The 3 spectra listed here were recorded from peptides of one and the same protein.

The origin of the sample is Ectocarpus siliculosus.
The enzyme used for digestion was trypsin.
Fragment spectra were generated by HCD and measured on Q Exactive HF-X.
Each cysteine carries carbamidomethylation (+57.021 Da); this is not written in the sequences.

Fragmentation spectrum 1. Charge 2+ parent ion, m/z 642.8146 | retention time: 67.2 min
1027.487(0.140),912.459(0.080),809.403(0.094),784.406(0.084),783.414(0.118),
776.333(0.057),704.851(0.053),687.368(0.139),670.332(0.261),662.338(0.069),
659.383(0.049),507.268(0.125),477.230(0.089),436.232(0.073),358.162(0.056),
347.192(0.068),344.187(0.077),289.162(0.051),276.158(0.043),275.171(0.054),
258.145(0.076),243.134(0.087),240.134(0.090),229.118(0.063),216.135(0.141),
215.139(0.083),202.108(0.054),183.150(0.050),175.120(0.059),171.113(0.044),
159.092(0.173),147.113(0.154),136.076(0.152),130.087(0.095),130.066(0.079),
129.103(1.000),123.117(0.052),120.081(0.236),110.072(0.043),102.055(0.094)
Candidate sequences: {"GSIDELYAFGGR": "99%"}
Fragment matches: 175.120 -> y1, 289.162 -> y3, 436.232 -> y4, 507.268 -> y5, 670.332 -> y6, 783.414 -> y7, 912.459 -> y8, 1027.487 -> y9, 258.145 -> b3, 240.134 -> b3-18, 358.162 -> internal-IDE, 102.055 -> imm. E, 120.081 -> imm. F, 136.076 -> imm. Y

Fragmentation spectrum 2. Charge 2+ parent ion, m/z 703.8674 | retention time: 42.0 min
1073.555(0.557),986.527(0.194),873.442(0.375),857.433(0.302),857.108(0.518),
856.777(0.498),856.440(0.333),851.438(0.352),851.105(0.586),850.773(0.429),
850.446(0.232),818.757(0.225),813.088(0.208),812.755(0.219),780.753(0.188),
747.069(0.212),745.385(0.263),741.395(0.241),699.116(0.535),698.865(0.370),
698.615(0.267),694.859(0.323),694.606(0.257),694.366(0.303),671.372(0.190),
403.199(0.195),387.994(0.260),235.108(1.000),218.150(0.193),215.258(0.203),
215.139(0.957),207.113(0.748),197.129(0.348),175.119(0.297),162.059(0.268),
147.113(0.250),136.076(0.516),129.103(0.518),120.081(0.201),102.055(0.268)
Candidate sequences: {"AYVSLQENNAVAK": "99%"}
Fragment matches: 147.113 -> y1, 218.150 -> y2, 745.385 -> y7, 873.442 -> y8, 986.527 -> y9, 1073.555 -> y10, 235.108 -> b2, 129.103 -> y1-18, 403.199 -> b4-18, 207.113 -> a2, 694.859 -> p-18^2, 102.055 -> imm. E, 136.076 -> imm. Y

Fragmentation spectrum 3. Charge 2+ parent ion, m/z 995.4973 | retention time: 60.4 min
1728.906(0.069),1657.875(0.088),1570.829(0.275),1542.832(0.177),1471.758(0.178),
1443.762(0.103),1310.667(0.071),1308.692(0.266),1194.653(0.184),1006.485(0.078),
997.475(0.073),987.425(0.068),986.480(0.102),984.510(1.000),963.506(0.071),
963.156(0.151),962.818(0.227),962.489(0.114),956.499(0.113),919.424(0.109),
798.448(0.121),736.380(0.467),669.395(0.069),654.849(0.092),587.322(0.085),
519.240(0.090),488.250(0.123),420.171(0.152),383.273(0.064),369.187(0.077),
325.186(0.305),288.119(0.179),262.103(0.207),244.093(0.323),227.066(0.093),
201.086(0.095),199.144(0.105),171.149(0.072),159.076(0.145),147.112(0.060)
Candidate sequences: {"RILTANEGEPLNYVSAEN": "99%"}
Fragment matches: 262.103 -> y2, 420.171 -> y4, 519.240 -> y5, 1006.485 -> y9, 383.273 -> b3, 669.395 -> b6, 798.448 -> b7, 984.510 -> b9, 1194.653 -> b11, 1308.692 -> b12, 654.849 -> b12^2, 1471.758 -> b13, 736.380 -> b13^2, 1570.829 -> b14, 1657.875 -> b15, 1728.906 -> b16, 244.093 -> y2-18, 1443.762 -> a13, 1542.832 -> a14, 986.480 -> p-18^2, 159.076 -> internal-SA, 201.086 -> internal-AE, 288.119 -> internal-SAE, 325.186 -> internal-PLN, 488.250 -> internal-PLNY, 587.322 -> internal-PLNYV

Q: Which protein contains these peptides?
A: Alkaline phosphatase (Esi_0016_0048, D7FLI4).

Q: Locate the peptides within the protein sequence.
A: RILTANEGEPLNYVSAEN (128-145), AYVSLQENNAVAK (216-228), GSIDELYAFGGR (350-361).

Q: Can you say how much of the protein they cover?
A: The coverage comes to 43 of 503 residues, or 9%.